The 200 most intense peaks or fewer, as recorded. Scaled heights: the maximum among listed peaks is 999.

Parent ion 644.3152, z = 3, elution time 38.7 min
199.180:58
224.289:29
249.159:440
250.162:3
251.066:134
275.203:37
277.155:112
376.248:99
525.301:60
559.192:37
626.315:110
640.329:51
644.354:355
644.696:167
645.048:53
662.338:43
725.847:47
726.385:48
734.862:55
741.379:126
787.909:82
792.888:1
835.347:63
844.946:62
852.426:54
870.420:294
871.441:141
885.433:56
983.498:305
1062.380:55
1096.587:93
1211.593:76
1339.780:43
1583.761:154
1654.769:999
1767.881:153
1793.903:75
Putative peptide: YLADEQDLIETDSYKK (confident)
Modified residues: none
Elemental formula: C85H131N19O32
Explained intensity: 63%
Bonds covered: 11 of 15
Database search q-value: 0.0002
Source protein: Tubulin-specific chaperone A (Tbca, Q9V9U7)
Position in protein: 81-96
Taxon: Drosophila melanogaster
Order taken from the database: E5-D7, S13-Y14
Identified fragments: a2 249.16; a2 isotope 250.16; y2 275.20; b2 277.16; y4 525.30; y5 640.33; y12-18^2 725.85; y12^2 734.86; y6 741.38; b7 835.35; y7 870.42; y8 983.50; y9 1096.59; y13 1583.76; y14 1654.77; y15 1767.88

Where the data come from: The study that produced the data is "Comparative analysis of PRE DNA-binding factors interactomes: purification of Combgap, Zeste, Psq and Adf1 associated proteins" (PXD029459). The sample under study is from Drosophila melanogaster. Affinity purification coupled to mass spectrometry was used to identify proteins associated with four Polycomb Response Element DNA-binding factors (Combgap, Psq, Zeste and Adf1) in Drosophila. Nuclear extracts from S2 cells were immunoprecipitated with polyclonal antibodies against each factor or with non-immune rabbit IgG as a control, each in triplicate. The sample: strain: S2 cells; material: nuclear extract; extract: immunoprecipitation eluate. Peptides were generated by digestion with trypsin. Spectrometer: Orbitrap Fusion Lumos.